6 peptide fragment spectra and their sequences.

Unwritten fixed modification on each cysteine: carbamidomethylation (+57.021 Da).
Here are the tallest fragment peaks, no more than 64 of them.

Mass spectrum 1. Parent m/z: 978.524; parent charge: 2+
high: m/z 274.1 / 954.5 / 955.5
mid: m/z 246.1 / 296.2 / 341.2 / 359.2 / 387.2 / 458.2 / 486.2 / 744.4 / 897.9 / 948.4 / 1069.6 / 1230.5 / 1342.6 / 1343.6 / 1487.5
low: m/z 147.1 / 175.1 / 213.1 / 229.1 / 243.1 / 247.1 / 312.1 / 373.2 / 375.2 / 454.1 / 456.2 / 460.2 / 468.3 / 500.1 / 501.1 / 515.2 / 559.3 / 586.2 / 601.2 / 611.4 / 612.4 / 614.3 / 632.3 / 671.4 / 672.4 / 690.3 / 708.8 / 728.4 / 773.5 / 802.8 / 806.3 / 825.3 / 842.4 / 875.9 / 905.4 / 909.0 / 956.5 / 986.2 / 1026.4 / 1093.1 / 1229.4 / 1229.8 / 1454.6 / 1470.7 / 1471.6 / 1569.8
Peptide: LCLVQLCDPLGQVTAIR
Assignment confidence: firm, 98%
Calculated mass: 1955.0332 Da; Explained intensity: 53%; Precursor neutral mass: 1955.033 Da
Fragment ions: y1+ 175.1 | a2+ 246.1 | b2+ 274.1 | y3-H2O+ 341.2 | y3+ 359.2 | b3+ 387.2 | a4+ 458.2 | y4+ 460.2 | b4-H2O+ 468.3 | b4+ 486.2 | y5+ 559.3 | a5+ 586.2 | b5+ 614.3 | y7+ 744.4 | y9+ 954.5 | y9+ 13C 955.5 | y10+ 1069.6 | y11+ 1229.4 | y12+ 1342.6 | y12+ 13C 1343.6 | y13+ 1470.7 | y13+ 13C 1471.6 | y14+ 1569.8

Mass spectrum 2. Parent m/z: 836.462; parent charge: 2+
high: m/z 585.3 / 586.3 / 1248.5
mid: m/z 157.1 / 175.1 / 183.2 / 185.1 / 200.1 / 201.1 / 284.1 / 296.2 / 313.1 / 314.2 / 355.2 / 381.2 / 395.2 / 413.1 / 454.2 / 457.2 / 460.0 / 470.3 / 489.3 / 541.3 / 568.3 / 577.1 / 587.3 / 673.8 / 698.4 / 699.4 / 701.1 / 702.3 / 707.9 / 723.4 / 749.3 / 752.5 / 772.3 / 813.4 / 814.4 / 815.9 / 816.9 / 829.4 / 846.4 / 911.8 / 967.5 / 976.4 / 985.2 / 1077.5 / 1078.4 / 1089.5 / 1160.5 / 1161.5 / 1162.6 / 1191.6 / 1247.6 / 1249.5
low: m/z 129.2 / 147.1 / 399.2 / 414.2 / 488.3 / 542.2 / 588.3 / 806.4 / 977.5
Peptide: VTIVVADTGDIQAIEK
Assignment confidence: good, 90%
Calculated mass: 1670.9091 Da; Explained intensity: 14%; Precursor neutral mass: 1670.909 Da
Fragment ions: y1+ 147.1 | b2-H2O+ 183.2 | b3-H2O+ 296.2 | b4-H2O+ 395.2 | b4+ 413.1 | y4+ 460.0 | b7+ 698.4 | y6+ 701.1 | y10+ 1089.5 | y11+ 1160.5

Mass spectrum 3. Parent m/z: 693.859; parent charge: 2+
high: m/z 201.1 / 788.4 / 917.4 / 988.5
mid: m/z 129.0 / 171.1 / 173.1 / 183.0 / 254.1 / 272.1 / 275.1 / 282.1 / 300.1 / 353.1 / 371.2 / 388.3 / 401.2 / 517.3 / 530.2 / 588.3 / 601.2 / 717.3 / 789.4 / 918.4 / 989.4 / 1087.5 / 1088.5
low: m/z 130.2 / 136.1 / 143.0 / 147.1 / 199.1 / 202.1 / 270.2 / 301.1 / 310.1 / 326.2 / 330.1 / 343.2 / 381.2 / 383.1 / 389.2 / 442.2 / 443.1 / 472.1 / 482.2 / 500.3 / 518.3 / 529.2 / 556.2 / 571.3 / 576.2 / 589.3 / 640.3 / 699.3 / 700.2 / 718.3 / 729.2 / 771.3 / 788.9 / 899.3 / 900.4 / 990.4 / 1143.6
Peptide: EAVVAEAEAEIGAK
Assignment confidence: firm, 99%
Calculated mass: 1385.7038 Da; Explained intensity: 67%; Precursor neutral mass: 1385.703 Da
Fragment ions: y1+ 147.1 | a2+ 173.1 | b2-H2O+ 183.0 | b2+ 201.1 | a3+ 272.1 | y3+ 275.1 | b3-H2O+ 282.1 | b3+ 300.1 | a4+ or y4-NH3+ 371.2 | b4-H2O+ 381.2 | y4+ 388.3 | y4+ 13C 389.2 | a5+ 442.2 | y5-NH3+ 500.3 | y5+ 517.3 | y5+ 13C 518.3 | a6+ or y6-NH3+ 571.3 | y6+ 588.3 | y6+ 13C 589.3 | y7-H2O+ 699.3 | y7+ 717.3 | y7+ 13C 718.3 | y8+ 788.4 | y9+ 917.4 | y9+ 13C 918.4 | y10+ 988.5 | y10+ 13C 989.4 | y11+ 1087.5 | y11+ 13C 1088.5

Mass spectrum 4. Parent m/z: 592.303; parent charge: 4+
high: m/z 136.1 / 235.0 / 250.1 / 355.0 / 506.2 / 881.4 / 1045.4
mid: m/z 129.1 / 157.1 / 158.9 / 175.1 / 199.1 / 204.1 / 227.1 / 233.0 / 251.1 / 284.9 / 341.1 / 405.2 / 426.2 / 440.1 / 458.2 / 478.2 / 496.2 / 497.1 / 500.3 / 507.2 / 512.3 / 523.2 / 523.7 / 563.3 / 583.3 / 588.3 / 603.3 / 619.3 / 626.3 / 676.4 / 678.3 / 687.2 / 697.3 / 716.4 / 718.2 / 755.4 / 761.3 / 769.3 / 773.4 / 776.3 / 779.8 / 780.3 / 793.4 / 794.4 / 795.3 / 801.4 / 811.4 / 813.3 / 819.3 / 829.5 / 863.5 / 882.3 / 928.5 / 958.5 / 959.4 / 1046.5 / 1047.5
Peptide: NYPHIQGVQFHPESILTNSGK
Assignment confidence: good, 90%
Calculated mass: 2365.1815 Da; Explained intensity: 27%; Precursor neutral mass: 2365.183 Da
Fragment ions: y1-H2O+ 129.1 | imm. Y 136.1 | y2+ 204.1 | a2+ 250.1 | y4+ 405.2 | y5+ 506.2 | b4+ 512.3 | y10++ 523.2 | y6+ 619.3 | y19+++ 697.3 | b7-NH3+ 793.4 | y8+ 819.3 | y10+ or y19++ 1045.4

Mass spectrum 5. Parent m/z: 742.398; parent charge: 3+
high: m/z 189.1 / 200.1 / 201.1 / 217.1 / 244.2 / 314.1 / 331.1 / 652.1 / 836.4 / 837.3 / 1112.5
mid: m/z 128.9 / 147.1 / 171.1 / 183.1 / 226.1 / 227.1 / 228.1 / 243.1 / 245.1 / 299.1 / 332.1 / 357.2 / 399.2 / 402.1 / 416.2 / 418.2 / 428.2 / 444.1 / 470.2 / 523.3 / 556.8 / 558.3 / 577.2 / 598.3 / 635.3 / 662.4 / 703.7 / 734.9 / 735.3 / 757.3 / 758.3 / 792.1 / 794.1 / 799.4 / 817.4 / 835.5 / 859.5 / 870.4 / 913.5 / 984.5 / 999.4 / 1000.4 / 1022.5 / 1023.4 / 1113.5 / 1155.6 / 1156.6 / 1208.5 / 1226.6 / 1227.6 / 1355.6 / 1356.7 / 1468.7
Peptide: SENIAEILEAGTYHVQILPK
Assignment confidence: firm, 99%
Calculated mass: 2224.1739 Da; Explained intensity: 38%; Precursor neutral mass: 2224.172 Da
Fragment ions: y1+ 147.1 | a2+ 189.1 | b2+ 217.1 | y2-H2O+ 226.1 | y2+ 244.2 | b3+ 331.1 | y3+ 357.2 | y7++ 418.2 | b4+ 444.1 | y4+ 470.2 | y5+ 598.3 | y13++ 735.3 | b7+ 757.3 | y7-NH3+ 817.4 | b8+ 870.4 | b9+ 999.4 | b9+ 13C 1000.4 | y10+ 1155.6 | y10+ 13C 1156.6 | y11+ 1226.6 | y12+ 1355.6 | y12+ 13C 1356.7 | y13+ 1468.7

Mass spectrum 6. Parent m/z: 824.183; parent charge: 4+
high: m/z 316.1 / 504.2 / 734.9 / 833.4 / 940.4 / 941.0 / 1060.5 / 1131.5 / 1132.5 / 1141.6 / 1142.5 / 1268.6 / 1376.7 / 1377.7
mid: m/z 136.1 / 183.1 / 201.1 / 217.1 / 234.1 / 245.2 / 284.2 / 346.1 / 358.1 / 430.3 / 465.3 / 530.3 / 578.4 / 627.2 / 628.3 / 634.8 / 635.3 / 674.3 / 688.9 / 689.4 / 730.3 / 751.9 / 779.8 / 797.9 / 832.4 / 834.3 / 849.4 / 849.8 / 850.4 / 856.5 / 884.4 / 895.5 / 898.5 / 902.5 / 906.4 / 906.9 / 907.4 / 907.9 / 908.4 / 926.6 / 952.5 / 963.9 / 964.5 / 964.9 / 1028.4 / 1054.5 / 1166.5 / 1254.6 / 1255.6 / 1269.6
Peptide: ITHIIYDLDGLLLDTESIHAQVNQEVTSR
Assignment confidence: firm, 99%
Calculated mass: 3292.6939 Da; Explained intensity: 35%; Precursor neutral mass: 3292.703 Da
Fragment ions: imm. Y 136.1 | y3-NH3+ 346.1 | b4+ 465.3 | b5+ 578.4 | y11++ 635.3 | y7+ 833.4 | b15++ 849.4 | y15++ 849.8 | b7+ 856.5 | y24+++ 906.4 | y16++ 907.4 | y17++ 964.5 | y9+ 1060.5 | y10+ 1131.5 | y10+ 13C 1132.5 | b10+ 1141.6 | b10+ 13C 1142.5 | b11+ 1254.6 | b11+ 13C 1255.6 | y11+ 1268.6 | y11+ 13C 1269.6

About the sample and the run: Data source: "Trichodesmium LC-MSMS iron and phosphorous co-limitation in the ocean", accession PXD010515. Source organism: Trichodesmium erythraeum IMS101. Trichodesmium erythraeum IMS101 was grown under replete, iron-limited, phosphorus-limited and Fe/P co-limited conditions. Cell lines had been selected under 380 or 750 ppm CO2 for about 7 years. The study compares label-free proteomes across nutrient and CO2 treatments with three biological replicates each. Peptides were produced with trypsin as the protease. Instrument used: Orbitrap Fusion. Fragments were measured at unit resolution, so match them within 0.5 m/z.